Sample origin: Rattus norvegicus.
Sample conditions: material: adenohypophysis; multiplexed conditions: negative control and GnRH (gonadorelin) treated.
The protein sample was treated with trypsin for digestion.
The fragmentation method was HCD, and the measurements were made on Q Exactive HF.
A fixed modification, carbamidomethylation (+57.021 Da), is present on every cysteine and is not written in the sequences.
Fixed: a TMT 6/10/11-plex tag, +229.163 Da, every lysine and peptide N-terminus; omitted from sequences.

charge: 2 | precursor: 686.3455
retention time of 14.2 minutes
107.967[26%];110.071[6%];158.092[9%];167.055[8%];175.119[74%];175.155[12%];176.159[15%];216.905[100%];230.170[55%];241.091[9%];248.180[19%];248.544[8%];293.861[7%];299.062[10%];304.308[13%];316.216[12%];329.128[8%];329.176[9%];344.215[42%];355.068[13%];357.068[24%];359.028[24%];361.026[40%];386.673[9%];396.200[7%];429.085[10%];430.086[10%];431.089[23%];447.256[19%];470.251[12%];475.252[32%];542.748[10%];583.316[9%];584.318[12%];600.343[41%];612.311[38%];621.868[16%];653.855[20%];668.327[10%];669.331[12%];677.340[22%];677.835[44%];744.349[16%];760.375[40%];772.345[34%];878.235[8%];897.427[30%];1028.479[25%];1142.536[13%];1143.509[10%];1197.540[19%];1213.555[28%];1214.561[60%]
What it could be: {"NMHCPASGIR": "99%"}
Chemical formula: C53[13C]4H95N18[15N]O16S2 | Explained intensity: 49% | Backbone bonds with an ion: 6 of 9 | Taxon: Rattus norvegicus | Neutral mass: 1370.676 Da | Order taken from the database: P5-G8
Peak labels: 175.12 is y1 | 230.17 is whole tag | 677.84 is parent-NH3++ | 344.22 is b1 | 600.34 is y6 | 760.38 is y7 | 612.31 is b3 | 772.35 is b4 | 475.25 is b2 | 897.43 is y8 | 1028.48 is y9 | 677.34 is parent-H2O++ | 447.26 is a2 | 744.35 is a4 | 584.32 is a3 | 316.22 is a1 | 542.75 is b8++ | 583.32 is y6-NH3 | 158.09 is y1-NH3 | 329.13 is internal CPA | 110.07 is imm. H